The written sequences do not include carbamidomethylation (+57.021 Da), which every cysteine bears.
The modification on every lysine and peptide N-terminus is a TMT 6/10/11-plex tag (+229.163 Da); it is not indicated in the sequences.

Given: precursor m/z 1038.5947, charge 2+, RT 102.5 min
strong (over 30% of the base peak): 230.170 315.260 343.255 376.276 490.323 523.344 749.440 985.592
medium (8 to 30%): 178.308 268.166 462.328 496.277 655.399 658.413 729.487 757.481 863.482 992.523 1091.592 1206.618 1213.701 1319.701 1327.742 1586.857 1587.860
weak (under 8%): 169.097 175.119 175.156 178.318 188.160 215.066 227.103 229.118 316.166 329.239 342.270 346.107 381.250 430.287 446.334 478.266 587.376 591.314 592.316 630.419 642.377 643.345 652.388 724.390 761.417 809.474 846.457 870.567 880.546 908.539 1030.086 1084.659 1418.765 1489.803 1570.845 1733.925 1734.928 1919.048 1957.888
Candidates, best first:
#1 IFPAVLDVENPEFK, 99%
Modifications: only the fixed ones
Formula: C93[13C]8H156N18[15N]2O26
Calculated mass: 2075.1709 Da
Mass error: +1.9 ppm
Observed mass: 2075.175 Da
Order taken from the database: none
Matched peaks: 376.276 [y1] | 523.344 [y2] | 652.388 [y3] | 749.440 [y4] | 863.482 [y5] | 992.523 [y6] | 1091.592 [y7] | 1206.618 [y8] | 1319.701 [y9] | 1418.765 [y10] | 1489.803 [y11] | 1586.857 [y12] | 1733.925 [y13] | 343.255 [b1] | 490.323 [b2] | 587.376 [b3] | 658.413 [b4] | 757.481 [b5] | 870.567 [b6] | 985.592 [b7] | 1084.659 [b8] | 1213.701 [b9] | 1327.742 [b10] | 846.457 [y5-NH3] | 315.260 [a1] | 462.328 [a2] | 630.419 [a4] | 729.487 [a5] | 1030.086 [p-NH3 2+] | 169.097 [int PA] | 227.103 [int PE] | 229.118 [int LD] | 268.166 [int PAV] | 316.166 [int FPA] | 381.250 [int PAVL] | 496.277 [int PAVLD] | 230.170 [tag ion] | 1587.860 [y12 13C] | 1734.928 [y13 13C]

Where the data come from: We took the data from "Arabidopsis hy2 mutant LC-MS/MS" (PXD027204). Organism(s): Arabidopsis thaliana. Enzyme used for proteolysis: trypsin. Instrument and fragmentation method: Orbitrap Fusion Lumos, HCD.